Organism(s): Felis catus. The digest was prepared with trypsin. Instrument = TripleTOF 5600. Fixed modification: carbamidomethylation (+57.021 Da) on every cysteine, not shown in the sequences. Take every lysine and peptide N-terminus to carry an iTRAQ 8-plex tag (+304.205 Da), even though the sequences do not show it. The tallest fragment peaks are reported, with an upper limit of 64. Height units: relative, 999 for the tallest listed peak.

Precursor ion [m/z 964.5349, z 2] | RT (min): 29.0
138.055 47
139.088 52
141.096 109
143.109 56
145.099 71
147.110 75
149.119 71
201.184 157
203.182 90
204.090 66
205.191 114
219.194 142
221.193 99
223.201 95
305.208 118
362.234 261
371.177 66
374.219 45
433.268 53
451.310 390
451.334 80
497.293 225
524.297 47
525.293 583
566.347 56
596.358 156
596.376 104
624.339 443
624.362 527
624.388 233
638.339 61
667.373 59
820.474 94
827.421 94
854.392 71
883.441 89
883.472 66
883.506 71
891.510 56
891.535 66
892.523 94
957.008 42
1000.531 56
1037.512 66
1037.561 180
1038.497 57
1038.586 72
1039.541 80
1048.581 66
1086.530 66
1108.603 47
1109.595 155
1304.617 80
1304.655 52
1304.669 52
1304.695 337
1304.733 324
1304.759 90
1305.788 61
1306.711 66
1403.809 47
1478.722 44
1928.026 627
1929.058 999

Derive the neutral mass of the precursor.
Taking the proton mass 1.00728 off the m/z and then multiplying by 2 gives 1927.055 Da.

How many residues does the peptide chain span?
The peptide has 12 residues.

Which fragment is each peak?
451.310 y1 +K | 566.347 y2 +D | 827.421 y4 +CT | 1037.561 y6 +PI | 1108.603 y7 +A | 1304.733 y9 +PV | 1403.809 y10 +V | 362.234 b1 +G | 525.293 b2 +Y | 624.362 b3 +V | 820.474 b5 +PV | 891.535 b6 +A | 497.293 a2 | 596.376 a3 | 371.177 int. PIC

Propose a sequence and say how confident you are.
GYVPVAPICTDK - very high

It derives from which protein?
Putative protein-lysine deacylase ABHD14B (ABHD14B, A0ABI8A1N4), residues 130 to 141.

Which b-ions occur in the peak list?
b1, b2, b3, b5 and b6.

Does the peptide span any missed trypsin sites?
It has none.

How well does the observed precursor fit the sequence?
-7.6 ppm, based on a calculated m/z of 964.5422.